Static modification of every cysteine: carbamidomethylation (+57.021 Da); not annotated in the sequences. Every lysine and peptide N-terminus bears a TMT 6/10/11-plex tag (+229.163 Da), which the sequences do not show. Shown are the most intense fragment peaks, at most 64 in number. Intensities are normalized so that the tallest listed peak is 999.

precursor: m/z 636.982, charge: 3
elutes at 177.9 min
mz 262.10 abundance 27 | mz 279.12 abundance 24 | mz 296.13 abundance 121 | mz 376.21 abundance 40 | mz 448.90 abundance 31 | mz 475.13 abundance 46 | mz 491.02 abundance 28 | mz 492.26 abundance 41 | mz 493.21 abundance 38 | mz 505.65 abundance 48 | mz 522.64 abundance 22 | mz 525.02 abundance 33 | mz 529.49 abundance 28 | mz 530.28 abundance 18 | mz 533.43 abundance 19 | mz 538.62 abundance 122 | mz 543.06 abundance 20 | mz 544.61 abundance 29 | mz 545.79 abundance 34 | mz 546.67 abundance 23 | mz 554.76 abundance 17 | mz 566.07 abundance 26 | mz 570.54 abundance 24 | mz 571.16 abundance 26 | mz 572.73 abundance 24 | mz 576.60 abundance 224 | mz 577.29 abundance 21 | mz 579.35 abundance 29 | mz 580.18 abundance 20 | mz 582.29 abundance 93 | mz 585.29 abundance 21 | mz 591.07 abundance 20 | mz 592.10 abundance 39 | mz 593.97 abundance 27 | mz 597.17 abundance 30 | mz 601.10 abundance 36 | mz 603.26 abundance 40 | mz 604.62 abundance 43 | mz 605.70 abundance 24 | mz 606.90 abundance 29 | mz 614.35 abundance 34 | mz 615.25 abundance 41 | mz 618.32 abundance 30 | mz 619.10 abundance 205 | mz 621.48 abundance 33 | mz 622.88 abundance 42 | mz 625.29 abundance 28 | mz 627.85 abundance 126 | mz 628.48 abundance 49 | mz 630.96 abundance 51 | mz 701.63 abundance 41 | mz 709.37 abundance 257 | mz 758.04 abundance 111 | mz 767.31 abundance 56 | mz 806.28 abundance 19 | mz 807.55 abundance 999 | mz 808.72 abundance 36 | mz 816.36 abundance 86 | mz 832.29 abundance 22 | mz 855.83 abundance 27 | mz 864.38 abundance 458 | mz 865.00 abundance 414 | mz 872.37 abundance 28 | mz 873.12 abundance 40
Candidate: FVDGLM[Oxidation]IHSGDPVNY [confident]
Modified residues: oxidation on M6 | Chemical formula: C83[13C]4H130N19[15N]O26S | Calculated monoisotopic mass: 1907.9290 Da | Matched intensity: 40% | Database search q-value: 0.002 | Order taken from the database: F1-D11, P12-V13
Ions assigned: 807.55 (b13^2+) | 864.38 (b14^2+) | 709.37 (b11^2+) | 296.13 (y2) | 758.04 (b12^2+ or y14-H2O^2+)

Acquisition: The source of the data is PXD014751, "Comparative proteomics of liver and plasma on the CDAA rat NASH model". The specimen is from Rattus norvegicus. Rats were fed a choline-deficient L-amino acid-defined (CDAA) diet with cholesterol to induce NASH or a choline-supplemented (CSAA) control diet, and liver and plasma were profiled by TMT proteomics at 12 weeks to find fibrosis-predictive plasma biomarkers. Healthy and diseased animals were distributed equally across TMT plexes, and the results were integrated with liver RNA-Seq and histology. Proteolytic enzyme: trypsin. Instrument: Orbitrap Fusion Lumos, CID. The fragment scans are low resolution (about ±0.5 m/z).